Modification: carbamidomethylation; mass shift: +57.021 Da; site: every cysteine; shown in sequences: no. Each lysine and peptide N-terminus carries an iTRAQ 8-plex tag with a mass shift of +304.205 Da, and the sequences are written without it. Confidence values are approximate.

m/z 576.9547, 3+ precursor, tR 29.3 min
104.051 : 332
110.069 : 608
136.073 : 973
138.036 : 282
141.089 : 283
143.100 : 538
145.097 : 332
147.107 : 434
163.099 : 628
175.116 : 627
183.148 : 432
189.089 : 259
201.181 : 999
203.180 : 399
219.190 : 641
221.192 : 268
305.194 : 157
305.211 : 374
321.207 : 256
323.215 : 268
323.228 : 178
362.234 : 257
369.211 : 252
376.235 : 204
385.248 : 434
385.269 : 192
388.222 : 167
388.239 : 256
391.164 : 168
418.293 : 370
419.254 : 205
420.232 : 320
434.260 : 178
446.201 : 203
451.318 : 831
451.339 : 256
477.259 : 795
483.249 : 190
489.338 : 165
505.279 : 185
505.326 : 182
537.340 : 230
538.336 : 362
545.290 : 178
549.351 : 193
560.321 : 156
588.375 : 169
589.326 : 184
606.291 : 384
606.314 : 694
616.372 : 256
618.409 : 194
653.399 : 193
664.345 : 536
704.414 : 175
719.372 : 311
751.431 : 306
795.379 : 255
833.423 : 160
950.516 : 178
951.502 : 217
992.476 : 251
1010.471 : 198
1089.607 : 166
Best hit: GDEINTMFENVR
Conf.: 99%
Mods: only the fixed ones | Elemental formula: C66[13C]7H117N20[15N]O25S | Calculated monoisotopic mass: 1727.8455 Da | Mass error: -1.9 ppm | Share of listed intensity explained: 21% | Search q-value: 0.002 | Measured neutral mass: 1727.842 Da
Fragment matches: 477.259 (b2), 606.314 (b3), 175.116 (y1), 664.345 (y5), 305.211 (intact tag), 104.051 (M immonium), 362.234 (b1), 795.379 (y6), 992.476 (y8-H2O), 1010.471 (y8), 833.423 (b5)

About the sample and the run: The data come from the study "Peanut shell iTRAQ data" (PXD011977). organism=Arachis hypogaea. Conditions of this sample: run type: fraction series; material: shell; extract: high-pH reversed-phase peptide fraction; itraq channels: mixed treatment conditions. The peptides come from proteins digested with trypsin. Acquisition was done on TripleTOF 5600.